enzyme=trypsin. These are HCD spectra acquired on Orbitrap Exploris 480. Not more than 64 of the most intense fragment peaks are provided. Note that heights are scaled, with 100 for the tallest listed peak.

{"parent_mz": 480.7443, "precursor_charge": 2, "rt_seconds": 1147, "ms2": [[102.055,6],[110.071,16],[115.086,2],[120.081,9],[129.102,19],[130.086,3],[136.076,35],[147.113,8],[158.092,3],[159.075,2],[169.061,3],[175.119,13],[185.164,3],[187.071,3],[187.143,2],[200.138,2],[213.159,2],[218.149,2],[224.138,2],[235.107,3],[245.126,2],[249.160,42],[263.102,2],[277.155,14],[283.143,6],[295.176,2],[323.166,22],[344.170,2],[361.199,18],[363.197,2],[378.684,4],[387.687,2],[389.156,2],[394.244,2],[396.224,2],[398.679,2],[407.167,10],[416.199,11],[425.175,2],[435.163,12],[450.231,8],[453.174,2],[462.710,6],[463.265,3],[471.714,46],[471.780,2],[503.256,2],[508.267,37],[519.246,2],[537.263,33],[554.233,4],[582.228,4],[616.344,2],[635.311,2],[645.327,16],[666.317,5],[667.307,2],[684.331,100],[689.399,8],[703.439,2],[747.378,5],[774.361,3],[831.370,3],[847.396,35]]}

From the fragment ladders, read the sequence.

Precursor neutral mass is 959.474 Da (m/z 480.7443, charge state 2+).

Start at 19.018 (water plus a proton) and follow the y series from the C-terminus:
y1 175.119: +156.101 = R
y3 363.197: +188.078 = a mass that would fit G + M, or S + T
y4 450.231: +87.034 = S
y5 537.263: +87.032 = S
y6 684.331: +147.068 = F
y7 847.396: +163.065 = Y
What remains between the final y ion and the whole peptide (MH+)? 113.09 = L/I

Putting the steps together: LYFSS<188.078>R. This is not a full sequence. L stands for leucine or isoleucine, which have the same mass.

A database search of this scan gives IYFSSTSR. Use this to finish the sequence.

188.078 Da is TS, whose residues add up to 188.080.
The peptide's calculated mass is 959.471 Da.

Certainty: 99%
Identified fragments: y1 175.119 | y3 363.197 | y4 450.231 | y5 537.263 | y6 684.331 | y7 847.396 | b2 277.155 | y1-NH3 158.092 | y2-NH3 245.126 | y6-H2O 666.317 | y6-NH3 667.307 | a2 249.160 | a3 396.224 | int FS 235.107 | imm F 120.081 | imm Y 136.076